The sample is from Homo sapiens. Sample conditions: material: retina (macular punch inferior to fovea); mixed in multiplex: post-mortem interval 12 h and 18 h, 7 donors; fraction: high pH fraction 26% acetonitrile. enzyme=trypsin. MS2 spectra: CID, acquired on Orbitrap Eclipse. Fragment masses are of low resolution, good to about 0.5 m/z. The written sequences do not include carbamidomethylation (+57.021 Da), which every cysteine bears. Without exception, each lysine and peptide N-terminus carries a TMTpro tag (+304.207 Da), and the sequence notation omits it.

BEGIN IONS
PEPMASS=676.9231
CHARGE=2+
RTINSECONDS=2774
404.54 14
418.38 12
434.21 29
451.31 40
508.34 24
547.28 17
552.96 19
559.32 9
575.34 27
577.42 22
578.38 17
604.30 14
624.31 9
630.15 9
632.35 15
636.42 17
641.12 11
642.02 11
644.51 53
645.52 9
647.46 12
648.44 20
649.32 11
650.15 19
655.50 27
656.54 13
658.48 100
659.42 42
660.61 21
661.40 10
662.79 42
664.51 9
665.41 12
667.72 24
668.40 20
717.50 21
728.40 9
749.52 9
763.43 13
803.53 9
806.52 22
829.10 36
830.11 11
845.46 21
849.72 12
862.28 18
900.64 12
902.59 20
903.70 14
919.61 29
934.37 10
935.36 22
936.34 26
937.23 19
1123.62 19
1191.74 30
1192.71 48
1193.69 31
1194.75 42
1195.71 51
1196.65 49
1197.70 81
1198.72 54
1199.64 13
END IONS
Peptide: ELGLQGK
Chance of being right: 98%
Close rivals: nothing close
PTMs: only the fixed ones; Chemical formula: C48[13C]14H107N11[15N]4O17; Monoisotopic mass: 1351.8320 Da; Share of listed intensity explained: 18%; Bonds covered: 6 of 6; Protein match: Microtubule-associated protein 1A (MAP1A, P78559); Species: Homo sapiens; Observed mass: 1351.832 Da; Order taken from the database: none
Peak assignments:
451.31  y1 +K
508.34  y2 +G
636.42  y3 +Q
749.52  y4 +L
806.52  y5 +G
919.61  y6 +L
434.21  b1 +E
547.28  b2 +L
604.30  b3 +G
717.50  b4 +L
845.46  b5 +Q
902.59  b6 or y6-NH3